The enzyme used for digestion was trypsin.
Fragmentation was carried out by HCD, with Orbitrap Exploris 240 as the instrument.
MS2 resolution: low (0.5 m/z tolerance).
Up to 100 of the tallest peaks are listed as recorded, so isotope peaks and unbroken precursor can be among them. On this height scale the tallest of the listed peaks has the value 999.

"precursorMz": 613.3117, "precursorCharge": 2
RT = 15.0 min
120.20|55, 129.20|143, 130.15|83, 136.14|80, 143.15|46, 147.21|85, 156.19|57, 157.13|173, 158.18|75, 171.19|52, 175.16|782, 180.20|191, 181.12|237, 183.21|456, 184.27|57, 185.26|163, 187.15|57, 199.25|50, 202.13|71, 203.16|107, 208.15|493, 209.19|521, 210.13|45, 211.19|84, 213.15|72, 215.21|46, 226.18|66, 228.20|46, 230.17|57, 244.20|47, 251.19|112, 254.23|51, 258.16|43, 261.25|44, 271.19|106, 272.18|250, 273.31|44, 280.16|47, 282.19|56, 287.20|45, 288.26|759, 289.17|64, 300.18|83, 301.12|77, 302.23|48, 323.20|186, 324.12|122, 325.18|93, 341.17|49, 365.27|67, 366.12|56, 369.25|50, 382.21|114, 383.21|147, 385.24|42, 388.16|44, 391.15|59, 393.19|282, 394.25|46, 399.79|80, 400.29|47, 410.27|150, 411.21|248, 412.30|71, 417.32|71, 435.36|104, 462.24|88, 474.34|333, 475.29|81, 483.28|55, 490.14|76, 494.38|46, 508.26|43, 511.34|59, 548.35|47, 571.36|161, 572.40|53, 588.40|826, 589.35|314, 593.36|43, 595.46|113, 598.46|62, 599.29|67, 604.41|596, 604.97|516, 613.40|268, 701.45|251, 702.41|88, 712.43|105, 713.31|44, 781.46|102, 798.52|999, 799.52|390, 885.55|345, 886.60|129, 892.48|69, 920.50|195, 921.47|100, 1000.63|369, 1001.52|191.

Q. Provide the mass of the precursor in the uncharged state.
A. 1224.609 Da, the result of (m/z minus 1.00728) times 2.

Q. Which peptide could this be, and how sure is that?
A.
1. QPDSPINGEIR (confidence 0.99)

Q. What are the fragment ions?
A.
798.52 → y7
588.40 → y5
175.16 → y1
288.26 → y2
604.41 → p-H2O++
209.19 → b2-NH3
208.15 → b2-H2O
799.52 → y7 13C
1000.63 → y9
885.55 → y8
474.34 → y4
589.35 → y5 13C
701.45 → y6
411.21 → b4-NH3
920.50 → b9-H2O
1001.52 → y9 13C
323.20 → b3-H2O
157.13 → y1-H2O
571.36 → y5-NH3
410.27 → b4-H2O
886.60 → y8 13C
271.19 → y2-NH3
781.46 → y7-NH3 or a8
702.41 → y6 13C
475.29 → y4 13C
399.79 → y7++
412.30 → b4-NH3 13C
417.32 → y3
226.18 → b2
572.40 → y5-NH3 13C
341.17 → b3
508.26 → b5-NH3

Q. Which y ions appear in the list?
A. y1, y2, y3, y4, y5, y6, y7, y8 and y9.

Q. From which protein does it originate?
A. Hemocytin isoform X1 (LOC411597, A0A7M7GRN2), residues 68 to 78.

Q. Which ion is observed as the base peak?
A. The peak at m/z 798.52 is y7: the last 7 residues (PINGEIR), charge 1+.

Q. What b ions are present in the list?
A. b2 and b3.